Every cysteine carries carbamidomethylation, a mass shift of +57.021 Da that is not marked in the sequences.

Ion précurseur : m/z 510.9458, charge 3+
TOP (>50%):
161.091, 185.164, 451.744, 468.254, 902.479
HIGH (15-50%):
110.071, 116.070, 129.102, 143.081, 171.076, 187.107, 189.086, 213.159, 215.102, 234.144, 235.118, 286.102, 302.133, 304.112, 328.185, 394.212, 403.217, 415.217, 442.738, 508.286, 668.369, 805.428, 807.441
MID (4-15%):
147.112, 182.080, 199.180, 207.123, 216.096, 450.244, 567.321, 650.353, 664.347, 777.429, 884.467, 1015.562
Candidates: {"TSDVILPHTVPHSK": 0.99}
Modifications: none
Chemical formula: C68H111N19O21
Calculated mass: 1529.8202 Da
Precursor mass error: -3.0 ppm
Matched intensity: 89%
Protein: DELTA-actitoxin-Afr1c (A0A515MEN7)
Position in protein: 56-69
Neutral mass: 1529.816 Da
Residues whose order the peaks leave open: T1-S2, V4-I5, P11-H12
Assignments: [(147.11, "y1"), (234.14, "y2"), (468.25, "y4"), (567.32, "y5"), (668.37, "y6"), (805.43, "y7"), (403.22, "y7++"), (902.48, "y8"), (451.74, "y8++"), (1015.56, "y9"), (508.29, "y9++"), (189.09, "b2"), (304.11, "b3"), (129.10, "y1-H2O"), (450.24, "y4-H2O"), (650.35, "y6-H2O"), (394.21, "y7-H2O++"), (884.47, "y8-H2O"), (442.74, "y8-H2O++"), (171.08, "b2-H2O"), (286.10, "b3-H2O"), (161.09, "a2"), (185.16, "int. VI-CO"), (187.11, "int. DV-CO"), (207.12, "int. PH-CO"), (213.16, "int. VI"), (215.10, "int. DV"), (235.12, "int. PH"), (302.13, "int. SDV"), (328.19, "int. DVI"), (415.22, "int. SDVI"), (110.07, "immonium H")]

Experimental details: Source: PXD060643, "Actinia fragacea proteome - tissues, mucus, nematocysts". Material from Actinia fragacea was analysed. Enzyme used for proteolysis: trypsin. Acquired on Q Exactive HF.